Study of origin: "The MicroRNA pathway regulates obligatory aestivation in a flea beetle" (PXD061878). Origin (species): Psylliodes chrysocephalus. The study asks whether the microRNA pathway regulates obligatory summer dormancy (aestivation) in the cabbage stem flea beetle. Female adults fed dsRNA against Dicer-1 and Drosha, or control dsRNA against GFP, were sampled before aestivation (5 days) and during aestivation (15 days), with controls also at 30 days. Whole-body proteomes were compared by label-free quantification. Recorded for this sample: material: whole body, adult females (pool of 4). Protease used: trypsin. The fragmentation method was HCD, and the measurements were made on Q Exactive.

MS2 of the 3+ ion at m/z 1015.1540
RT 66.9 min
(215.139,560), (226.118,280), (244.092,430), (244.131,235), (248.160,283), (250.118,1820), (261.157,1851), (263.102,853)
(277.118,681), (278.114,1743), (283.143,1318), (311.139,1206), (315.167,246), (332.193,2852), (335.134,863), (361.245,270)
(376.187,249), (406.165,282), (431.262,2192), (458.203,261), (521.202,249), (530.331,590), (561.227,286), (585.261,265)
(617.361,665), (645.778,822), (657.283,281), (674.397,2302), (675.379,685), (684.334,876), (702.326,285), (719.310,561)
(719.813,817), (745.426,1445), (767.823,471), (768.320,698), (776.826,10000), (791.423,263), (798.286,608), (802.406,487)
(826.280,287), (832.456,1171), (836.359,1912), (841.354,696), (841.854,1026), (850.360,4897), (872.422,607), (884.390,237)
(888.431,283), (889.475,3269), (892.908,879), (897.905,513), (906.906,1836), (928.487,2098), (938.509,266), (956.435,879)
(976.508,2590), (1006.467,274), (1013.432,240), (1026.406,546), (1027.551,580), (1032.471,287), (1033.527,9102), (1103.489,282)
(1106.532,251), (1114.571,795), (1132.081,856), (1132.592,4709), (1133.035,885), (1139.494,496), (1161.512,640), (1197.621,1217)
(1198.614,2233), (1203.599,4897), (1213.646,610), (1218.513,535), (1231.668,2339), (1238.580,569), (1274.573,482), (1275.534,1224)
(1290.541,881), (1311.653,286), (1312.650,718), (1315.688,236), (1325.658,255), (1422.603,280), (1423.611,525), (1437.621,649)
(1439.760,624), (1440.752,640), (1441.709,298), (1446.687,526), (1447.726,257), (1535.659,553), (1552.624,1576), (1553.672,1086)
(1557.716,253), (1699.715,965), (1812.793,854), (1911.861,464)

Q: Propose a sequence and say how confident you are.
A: NYGPELKDDEEFDFIVVGSGSAGSVVANK 99%

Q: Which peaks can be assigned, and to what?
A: 261.157 = y2, 332.193 = y3, 431.262 = y4, 530.331 = y5, 617.361 = y6, 745.426 = y8, 832.456 = y9, 889.475 = y10, 976.508 = y11, 1033.527 = y12, 1132.592 = y13, 1231.668 = y14, 278.114 = b2, 335.134 = b3, 561.227 = b5, 802.406 = b7, 1032.471 = b9, 1161.512 = b10, 1290.541 = b11, 645.778 = b11++, 1437.621 = b12, 719.310 = b12++, 1552.624 = b13, 776.826 = b13++, 1699.715 = b14, 850.360 = b14++, 1812.793 = b15, 906.906 = b15++, 1911.861 = b16, 956.435 = b16++, 244.131 = y2-NH3, 315.167 = y3-NH3, 1114.571 = y13-H2O, 1213.646 = y14-H2O, 657.283 = b6-NH3, 767.823 = b13-H2O++, 768.320 = b13-NH3++, 841.354 = b14-H2O++, 841.854 = b14-NH3++, 897.905 = b15-H2O++, 250.118 = a2, 263.102 = FD internal, 277.118 = EF internal, 376.187 = DFI internal, 719.813 = b12++ 13C

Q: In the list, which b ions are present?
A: b2, b3, b5, b7, b9, b10, b11, b12, b13, b14, b15 and b16.